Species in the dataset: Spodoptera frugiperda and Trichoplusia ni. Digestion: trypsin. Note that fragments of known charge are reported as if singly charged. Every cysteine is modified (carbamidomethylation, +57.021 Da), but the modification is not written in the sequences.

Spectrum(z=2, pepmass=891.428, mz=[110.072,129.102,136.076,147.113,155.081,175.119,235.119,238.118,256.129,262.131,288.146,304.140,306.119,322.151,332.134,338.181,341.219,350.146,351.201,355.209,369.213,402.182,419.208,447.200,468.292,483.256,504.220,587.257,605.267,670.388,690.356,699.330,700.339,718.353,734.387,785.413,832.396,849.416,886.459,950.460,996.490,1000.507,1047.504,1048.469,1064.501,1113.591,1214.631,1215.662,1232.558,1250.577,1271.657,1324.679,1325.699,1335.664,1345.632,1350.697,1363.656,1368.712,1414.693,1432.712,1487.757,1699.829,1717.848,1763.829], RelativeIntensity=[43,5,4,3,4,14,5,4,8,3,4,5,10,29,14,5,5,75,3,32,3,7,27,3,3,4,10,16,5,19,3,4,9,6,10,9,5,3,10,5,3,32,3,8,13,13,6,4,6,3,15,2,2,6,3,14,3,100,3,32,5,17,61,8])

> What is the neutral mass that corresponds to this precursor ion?
1780.841 Da; that is (m/z − 1.00728) times 2.

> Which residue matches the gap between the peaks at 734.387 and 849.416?
gap=115.029; residue=aspartate (D); residue mass=115.027

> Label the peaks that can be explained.
110.072  immonium H
155.081  PG internal
175.119  y1
235.119  HP internal
238.118  PGT-H2O internal
256.129  PGT internal
322.151  y2
332.134  b3-H2O
350.146  b3
355.209  y3-CH4SO
369.213  PGTI internal
402.182  y3-NH3
419.208  y3
447.200  b4
468.292  y4-CH4SO
483.256  PGTIN internal
504.220  b5
587.257  b6-H2O
605.267  b6
670.388  y6-CH4SO
690.356  a7
700.339  b7-H2O
718.353  b7
734.387  y6
785.413  y7-CH4SO
832.396  b8
849.416  y7
886.459  y8-CH4SO
950.460  y8
1000.507  y9-CH4SO
1048.469  b10
1064.501  y9
1113.591  y10-CH4SO
1214.631  y11-CH4SO
1232.558  b12-H2O
1250.577  b12
1271.657  y12-CH4SO
1335.664  y12
1345.632  b13-H2O
1363.656  b13
1368.712  y13-CH4SO
1414.693  y13-H2O
1432.712  y13

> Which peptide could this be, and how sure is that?
[Gln->pyro-Glu]-QTHPGTINTDTTIPM[Oxidation]R
Match confidence: secure, 99%
Runners-up: n/a